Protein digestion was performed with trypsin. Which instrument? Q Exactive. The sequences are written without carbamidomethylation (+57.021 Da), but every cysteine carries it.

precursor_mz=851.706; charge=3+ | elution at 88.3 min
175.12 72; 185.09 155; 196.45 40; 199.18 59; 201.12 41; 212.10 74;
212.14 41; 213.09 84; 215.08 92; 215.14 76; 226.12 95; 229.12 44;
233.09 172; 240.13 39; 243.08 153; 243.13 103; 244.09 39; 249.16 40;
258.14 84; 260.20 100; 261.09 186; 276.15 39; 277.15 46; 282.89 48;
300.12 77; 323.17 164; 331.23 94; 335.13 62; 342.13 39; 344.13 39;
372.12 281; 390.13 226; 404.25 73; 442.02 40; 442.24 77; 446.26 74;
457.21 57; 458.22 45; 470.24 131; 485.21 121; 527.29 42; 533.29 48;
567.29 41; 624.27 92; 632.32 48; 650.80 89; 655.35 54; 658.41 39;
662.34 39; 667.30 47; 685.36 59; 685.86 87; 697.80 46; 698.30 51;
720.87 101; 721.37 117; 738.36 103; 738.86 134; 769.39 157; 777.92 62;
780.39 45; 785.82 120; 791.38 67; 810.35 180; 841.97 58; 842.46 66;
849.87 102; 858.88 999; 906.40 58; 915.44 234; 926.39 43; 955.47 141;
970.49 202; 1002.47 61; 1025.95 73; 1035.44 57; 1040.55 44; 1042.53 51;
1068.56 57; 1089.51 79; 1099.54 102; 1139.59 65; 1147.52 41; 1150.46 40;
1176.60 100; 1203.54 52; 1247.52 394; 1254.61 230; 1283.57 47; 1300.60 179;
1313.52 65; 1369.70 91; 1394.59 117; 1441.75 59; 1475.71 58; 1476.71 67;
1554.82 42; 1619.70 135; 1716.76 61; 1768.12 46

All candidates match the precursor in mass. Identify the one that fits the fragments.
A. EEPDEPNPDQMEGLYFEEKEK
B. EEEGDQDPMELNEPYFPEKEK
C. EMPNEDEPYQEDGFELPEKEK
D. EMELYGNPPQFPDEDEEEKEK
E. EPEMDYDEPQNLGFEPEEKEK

EMELYGNPPQFPDEDEEEKEK, listed as D.

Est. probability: 99%
Assignments:
ion	m/z
y14²⁺	858.88
y10	1247.52
b3-H2O	372.12
b3	390.13
b2	261.09
y13²⁺	810.35
a2	233.09
int. PPQ	323.17
int. PD-CO	185.09
b2-H2O	243.08
y13	1619.70
int. PPQF	470.24
b4-H2O	485.21
y11	1394.59
int. EL	243.13
y14-H2O²⁺	849.87
int. PQ	226.12
y10²⁺	624.27
y2-H2O	258.14
int. PD	213.09
int. EL-CO	215.14
int. NP	212.10
y3	404.25
y17²⁺	1025.95
y6	791.38
int. YGN	335.13
y14	1716.76
y7	906.40
y8	1035.44
y11²⁺ iso1	698.30
y4	533.29
int. LY	277.15
y11²⁺	697.80
int. LY-CO	249.16
y9	1150.46
y2	276.15
int. PDE	342.13
y5	662.34
Probably mixed in: RIDAAQNWLADPNSSPEGEENIK, 3+, precursor 852.08. Ions: y2 260.20, b5 527.29, y5 632.32, b6 655.35, b7 769.39, y8 915.44, b8 955.47, y9 1002.47, b9 1068.56, y10 1089.51, b10 1139.59, y11 1203.54, b11 1254.61, y12 1300.60